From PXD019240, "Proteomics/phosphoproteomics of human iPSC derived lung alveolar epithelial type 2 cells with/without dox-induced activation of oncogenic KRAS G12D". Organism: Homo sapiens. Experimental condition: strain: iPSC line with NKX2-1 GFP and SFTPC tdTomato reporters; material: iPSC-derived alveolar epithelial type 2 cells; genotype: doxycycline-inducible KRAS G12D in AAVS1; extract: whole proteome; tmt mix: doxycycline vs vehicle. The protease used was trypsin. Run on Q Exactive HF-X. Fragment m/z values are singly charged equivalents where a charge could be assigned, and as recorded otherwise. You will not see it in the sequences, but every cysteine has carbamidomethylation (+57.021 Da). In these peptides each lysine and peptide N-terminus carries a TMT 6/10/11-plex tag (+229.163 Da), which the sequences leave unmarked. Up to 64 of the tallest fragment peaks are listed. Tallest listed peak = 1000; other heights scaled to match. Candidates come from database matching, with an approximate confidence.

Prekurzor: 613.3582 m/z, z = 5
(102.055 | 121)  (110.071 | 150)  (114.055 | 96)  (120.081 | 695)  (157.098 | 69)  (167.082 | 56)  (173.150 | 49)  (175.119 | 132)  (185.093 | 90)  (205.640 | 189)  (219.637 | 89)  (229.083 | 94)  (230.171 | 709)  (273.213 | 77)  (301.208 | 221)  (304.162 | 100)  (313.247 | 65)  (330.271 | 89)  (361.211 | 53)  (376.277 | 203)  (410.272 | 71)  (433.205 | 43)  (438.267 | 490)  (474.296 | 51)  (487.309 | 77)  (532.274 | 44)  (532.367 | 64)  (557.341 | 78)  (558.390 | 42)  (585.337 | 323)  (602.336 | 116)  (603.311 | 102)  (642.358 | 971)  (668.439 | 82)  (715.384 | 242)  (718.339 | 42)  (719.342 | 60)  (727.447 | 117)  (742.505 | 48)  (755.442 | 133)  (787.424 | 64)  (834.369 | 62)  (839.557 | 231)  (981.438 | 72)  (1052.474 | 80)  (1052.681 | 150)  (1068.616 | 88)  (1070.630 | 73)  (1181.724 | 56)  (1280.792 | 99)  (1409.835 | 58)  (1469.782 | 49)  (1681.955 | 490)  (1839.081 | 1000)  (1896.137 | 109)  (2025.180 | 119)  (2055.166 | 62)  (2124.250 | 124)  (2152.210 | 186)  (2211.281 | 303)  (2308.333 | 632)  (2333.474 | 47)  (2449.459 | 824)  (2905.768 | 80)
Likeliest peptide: AHFGLPSVEKEEVEGRPPIGVK
Match probability: 99%
PTMs: only the fixed ones; Calculated mass: 3061.7533 Da; Mass error: +0.4 ppm; Explained intensity: 58%; Bonds covered: 17 of 21; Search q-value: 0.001; Protein's organism: Homo sapiens
Labelled peaks: immonium E 102.055 | immonium H 110.071 | immonium F 120.081 | int(GV) 157.098 | int(PS-H2O) 167.082 | int(PS) 185.093 | b2²⁺ 219.637 | cleaved tag 230.171 | a1 273.213 | b1 301.208 | y1 376.277 | a2 410.272 | b2 438.267 | int(EK) 487.309 | y3 532.367 | a3 557.341 | b3 585.337 | b4 642.358 | a5 727.447 | y5 742.505 | b5 755.442 | y6 839.557 | y8 1052.681 | y9 1181.724 | y10 1280.792 | y11 1409.835 | y13 1896.137 | y14 2025.180 | y15 2124.250 | y16 2211.281 | y17 2308.333